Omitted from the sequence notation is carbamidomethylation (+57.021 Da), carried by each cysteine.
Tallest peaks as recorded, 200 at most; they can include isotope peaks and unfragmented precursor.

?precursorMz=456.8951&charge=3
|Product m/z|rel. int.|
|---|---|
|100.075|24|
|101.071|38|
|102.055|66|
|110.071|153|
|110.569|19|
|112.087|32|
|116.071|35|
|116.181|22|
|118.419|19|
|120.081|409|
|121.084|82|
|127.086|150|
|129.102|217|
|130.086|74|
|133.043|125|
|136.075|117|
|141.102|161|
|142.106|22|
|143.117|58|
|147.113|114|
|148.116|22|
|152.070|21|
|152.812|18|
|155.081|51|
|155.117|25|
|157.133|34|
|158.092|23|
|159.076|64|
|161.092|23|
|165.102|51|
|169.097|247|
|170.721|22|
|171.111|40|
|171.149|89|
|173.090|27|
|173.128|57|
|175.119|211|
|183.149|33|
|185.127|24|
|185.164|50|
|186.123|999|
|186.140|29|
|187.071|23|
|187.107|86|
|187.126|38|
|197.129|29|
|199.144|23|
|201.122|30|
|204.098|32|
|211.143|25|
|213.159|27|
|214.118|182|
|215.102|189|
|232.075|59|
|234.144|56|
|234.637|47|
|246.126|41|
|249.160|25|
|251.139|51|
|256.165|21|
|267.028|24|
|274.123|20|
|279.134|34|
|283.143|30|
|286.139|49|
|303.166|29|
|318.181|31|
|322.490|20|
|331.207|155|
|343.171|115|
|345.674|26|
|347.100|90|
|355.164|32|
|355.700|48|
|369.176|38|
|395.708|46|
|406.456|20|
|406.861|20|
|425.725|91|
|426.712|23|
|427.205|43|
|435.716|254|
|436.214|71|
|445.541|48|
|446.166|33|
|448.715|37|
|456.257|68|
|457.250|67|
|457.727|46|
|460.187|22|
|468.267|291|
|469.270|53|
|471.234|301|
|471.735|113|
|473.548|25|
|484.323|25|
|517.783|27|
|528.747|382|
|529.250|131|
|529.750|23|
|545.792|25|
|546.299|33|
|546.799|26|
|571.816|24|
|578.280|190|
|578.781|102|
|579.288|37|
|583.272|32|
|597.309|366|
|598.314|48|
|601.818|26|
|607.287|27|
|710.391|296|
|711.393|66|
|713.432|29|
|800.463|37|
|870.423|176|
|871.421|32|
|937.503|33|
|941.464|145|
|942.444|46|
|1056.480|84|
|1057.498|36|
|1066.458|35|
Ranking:
  NVVDACIEHGVR (99%)
Theoretical neutral mass: 1367.6616 Da; Bonds covered: 9 of 11; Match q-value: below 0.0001; Protein: Reticulon-like protein (AXG93_2727s1290, A0A176VCV6); Position in protein: 111-122; Organism: Marchantia polymorpha; Precursor neutral mass: 1367.663 Da; Residues the ladder does not order: N1-V2, G10-V11
Identified fragments: 175.12 is y1, 331.21 is y3, 468.27 is y4, 234.64 is y4^2, 597.31 is y5, 710.39 is y6, 355.70 is y6^2, 870.42 is y7, 435.72 is y7^2, 941.46 is y8, 471.23 is y8^2, 1056.48 is y9, 528.75 is y9^2, 578.28 is y10^2, 214.12 is b2, 158.09 is y1-NH3, 426.71 is y7-H2O^2, 427.21 is y7-NH3^2, 186.12 is a2, 159.08 is int(DA-CO), 171.15 is int(VV-CO), 187.07 is int(DA), 187.11 is int(VD-CO), 199.14 is int(VV), 215.10 is int(VD), 232.08 is int(AC), 246.13 is int(CI-CO), 274.12 is int(CI), 286.14 is int(VDA), 347.10 is int(DAC), 446.17 is int(VDAC), 460.19 is int(DACI), 102.06 is immonium E, 110.07 is immonium H, 112.09 is immonium R-NH3, 133.04 is immonium C(cam), 436.21 is y7^2+i, 469.27 is y4+i, 471.74 is y8^2+i, 529.25 is y9^2+i, 529.75 is y9^2+2i, 578.78 is y10^2+i, 579.29 is y10^2+2i, 598.31 is y5+i, 711.39 is y6+i, 871.42 is y7+i

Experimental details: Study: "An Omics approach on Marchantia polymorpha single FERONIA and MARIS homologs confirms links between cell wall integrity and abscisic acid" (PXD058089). The specimen is from Marchantia polymorpha. The sample: run type: fraction series; material: thallus with rhizoids; pooled conditions: Tak-1, Tak-2, Mpfer-1, Mpmri-1; extract: strong cation exchange fractionation; fraction: SCX fraction 8. Digestion of the proteins employed trypsin. The peptide ions were fragmented by HCD; the mass spectrometer was Q Exactive Plus.